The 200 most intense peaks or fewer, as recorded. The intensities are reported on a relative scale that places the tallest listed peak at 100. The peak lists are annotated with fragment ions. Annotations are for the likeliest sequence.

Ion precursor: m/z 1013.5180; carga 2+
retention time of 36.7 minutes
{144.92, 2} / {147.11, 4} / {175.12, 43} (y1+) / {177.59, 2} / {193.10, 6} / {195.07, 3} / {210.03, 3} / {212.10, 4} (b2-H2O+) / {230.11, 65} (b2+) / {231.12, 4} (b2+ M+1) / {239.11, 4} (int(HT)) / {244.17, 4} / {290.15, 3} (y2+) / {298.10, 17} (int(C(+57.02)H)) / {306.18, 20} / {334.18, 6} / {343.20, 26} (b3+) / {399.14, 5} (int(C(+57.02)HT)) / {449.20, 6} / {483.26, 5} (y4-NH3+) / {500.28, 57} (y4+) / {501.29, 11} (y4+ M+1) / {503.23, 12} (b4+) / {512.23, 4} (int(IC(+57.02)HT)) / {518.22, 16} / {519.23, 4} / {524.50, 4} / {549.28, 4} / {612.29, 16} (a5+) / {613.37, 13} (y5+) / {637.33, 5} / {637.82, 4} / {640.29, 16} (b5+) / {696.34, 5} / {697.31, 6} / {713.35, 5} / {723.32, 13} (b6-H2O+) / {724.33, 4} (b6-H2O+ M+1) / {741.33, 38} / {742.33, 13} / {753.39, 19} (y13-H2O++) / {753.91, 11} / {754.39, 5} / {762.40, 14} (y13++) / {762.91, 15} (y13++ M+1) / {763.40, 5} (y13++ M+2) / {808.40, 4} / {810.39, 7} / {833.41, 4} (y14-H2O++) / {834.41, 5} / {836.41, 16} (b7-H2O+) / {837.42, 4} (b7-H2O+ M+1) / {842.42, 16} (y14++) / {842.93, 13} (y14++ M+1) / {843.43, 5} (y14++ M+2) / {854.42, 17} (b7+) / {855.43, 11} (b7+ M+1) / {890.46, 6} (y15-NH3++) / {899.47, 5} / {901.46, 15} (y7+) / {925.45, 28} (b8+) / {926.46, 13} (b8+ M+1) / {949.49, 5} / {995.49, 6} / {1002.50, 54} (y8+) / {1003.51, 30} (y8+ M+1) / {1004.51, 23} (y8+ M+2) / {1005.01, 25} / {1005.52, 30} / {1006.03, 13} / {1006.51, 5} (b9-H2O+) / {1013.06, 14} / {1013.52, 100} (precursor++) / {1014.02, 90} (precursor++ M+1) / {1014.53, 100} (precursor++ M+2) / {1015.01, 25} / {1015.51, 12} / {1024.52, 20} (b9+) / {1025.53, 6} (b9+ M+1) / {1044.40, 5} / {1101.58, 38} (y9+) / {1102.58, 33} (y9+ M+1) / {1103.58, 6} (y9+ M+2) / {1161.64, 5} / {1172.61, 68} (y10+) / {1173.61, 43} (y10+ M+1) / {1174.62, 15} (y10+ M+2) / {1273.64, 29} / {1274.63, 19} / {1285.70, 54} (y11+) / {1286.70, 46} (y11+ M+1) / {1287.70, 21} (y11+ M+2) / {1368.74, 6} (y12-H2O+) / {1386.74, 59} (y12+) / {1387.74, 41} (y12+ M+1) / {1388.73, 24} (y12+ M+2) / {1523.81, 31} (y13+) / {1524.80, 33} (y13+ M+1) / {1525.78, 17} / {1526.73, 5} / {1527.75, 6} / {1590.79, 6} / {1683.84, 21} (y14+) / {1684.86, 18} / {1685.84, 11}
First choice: TQIC(+57.02)HTLAVTC(+57.02)QLPIDR
Confidence: 99%
Modified residues: carbamidomethylation on C4 and carbamidomethylation on C11
Monoisotopic mass: 2025.0136 Da
Mass error: +3.9 ppm
Share of listed intensity explained: 77%
Bond coverage: 13 of 16
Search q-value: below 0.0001
From protein: DNA repair protein RAD51 homolog 1 (RAD51, Q06609)
Protein positions: 134-150
Measured neutral mass: 2025.021 Da
Order not fixed by the main ion series: T1-Q2, C11-Q12, P14-I15

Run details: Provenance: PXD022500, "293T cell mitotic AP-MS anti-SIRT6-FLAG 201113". Sample species: Homo sapiens. Conditions of this sample: strain: HEK293T; material: cells; treatment: paclitaxel (mitotic arrest); time: mitosis; medium: DMEM with 10% fetal bovine serum; extract: anti-FLAG immunoprecipitation, in-gel digest. Enzyme: trypsin. Peptides were fragmented with HCD and the spectra were recorded on Q Exactive HF.